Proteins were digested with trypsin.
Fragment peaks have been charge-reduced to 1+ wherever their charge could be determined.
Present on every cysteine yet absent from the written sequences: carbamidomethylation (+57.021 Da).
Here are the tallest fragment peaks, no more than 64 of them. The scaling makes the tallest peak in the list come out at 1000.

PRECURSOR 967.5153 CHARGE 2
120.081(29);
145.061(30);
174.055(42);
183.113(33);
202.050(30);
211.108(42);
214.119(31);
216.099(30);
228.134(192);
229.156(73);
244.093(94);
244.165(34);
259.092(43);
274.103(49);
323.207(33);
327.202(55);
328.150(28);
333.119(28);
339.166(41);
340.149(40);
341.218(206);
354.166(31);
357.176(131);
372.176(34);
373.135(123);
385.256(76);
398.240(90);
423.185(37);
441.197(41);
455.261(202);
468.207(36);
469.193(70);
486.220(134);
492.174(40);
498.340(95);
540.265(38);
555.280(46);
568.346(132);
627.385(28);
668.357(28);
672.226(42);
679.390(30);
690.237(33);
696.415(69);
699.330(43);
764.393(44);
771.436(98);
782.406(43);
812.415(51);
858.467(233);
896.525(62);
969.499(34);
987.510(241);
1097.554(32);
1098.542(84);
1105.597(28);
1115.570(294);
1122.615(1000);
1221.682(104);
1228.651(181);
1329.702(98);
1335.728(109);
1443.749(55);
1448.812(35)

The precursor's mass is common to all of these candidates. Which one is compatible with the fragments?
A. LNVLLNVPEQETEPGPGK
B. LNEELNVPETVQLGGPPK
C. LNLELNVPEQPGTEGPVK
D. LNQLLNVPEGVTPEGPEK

Candidate B, LNEELNVPETVQLGGPPK.

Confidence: 0.99
Assigned peaks: 211.108 b2-17; 214.119 internal-NV; 216.099 internal-NE-28; 228.134 b2; 244.093 internal-NE; 244.165 y2; 259.092 internal-EE; 323.207 y3-18; 327.202 internal-LNV; 328.150 internal-PET; 339.166 b3-18; 340.149 b3-17; 341.218 y3; 354.166 internal-EEL-18; 357.176 b3; 372.176 internal-EEL; 373.135 internal-NEE; 398.240 y4; 455.261 y5; 468.207 b4-18; 469.193 b4-17; 486.220 b4; 555.280 internal-PETVQ; 568.346 y6; 668.357 internal-PETVQL; 812.415 b7; 896.525 y9; 1105.597 y11-17; 1122.615 y11; 1221.682 y12; 1335.728 y13; 1448.812 y14